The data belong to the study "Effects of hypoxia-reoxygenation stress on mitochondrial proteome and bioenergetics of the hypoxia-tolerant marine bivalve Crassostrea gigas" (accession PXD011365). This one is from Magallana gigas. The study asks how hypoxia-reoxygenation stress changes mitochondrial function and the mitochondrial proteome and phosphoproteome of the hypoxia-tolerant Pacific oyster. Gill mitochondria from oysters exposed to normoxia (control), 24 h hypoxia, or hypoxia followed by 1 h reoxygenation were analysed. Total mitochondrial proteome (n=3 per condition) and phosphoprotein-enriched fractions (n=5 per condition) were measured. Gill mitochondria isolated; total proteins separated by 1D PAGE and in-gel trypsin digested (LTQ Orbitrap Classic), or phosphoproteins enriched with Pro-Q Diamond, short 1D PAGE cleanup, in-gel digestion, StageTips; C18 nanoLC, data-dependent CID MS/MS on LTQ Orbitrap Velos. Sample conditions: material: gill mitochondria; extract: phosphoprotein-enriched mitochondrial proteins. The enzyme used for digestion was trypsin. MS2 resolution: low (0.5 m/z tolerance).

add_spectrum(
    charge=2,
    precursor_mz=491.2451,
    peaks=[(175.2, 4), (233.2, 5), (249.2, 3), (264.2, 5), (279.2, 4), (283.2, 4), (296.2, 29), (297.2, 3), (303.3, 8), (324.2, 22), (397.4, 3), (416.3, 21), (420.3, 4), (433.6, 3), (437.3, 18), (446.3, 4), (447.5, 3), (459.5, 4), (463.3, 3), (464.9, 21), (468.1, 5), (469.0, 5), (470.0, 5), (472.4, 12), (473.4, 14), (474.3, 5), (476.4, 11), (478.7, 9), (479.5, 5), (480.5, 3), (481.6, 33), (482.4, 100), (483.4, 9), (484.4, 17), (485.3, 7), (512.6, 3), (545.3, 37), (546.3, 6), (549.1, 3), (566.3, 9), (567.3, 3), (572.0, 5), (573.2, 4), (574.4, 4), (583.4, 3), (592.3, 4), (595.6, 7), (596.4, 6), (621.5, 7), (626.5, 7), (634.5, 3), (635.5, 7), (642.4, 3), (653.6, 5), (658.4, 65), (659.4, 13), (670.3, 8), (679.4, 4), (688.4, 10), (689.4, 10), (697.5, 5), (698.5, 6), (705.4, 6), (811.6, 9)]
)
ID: C[Carbamidomethyl]YLELQR
How sure: high, 99%
Modifications: carbamidomethylation on C1; Error: +0.7 ppm; Share of listed intensity explained: 50%; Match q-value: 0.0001; Observed mass: 980.476 Da; Residues the ladder does not order: C1-Y2
Assigned peaks: 175.2 y1, 296.2 a2, 303.3 y2, 324.2 b2, 416.3 y3, 437.3 b3, 482.4 precursor-18^2, 545.3 y4, 546.3 y4 iso1, 566.3 b4, 567.3 b4 iso1, 658.4 y5, 659.4 y5 iso1, 679.4 b5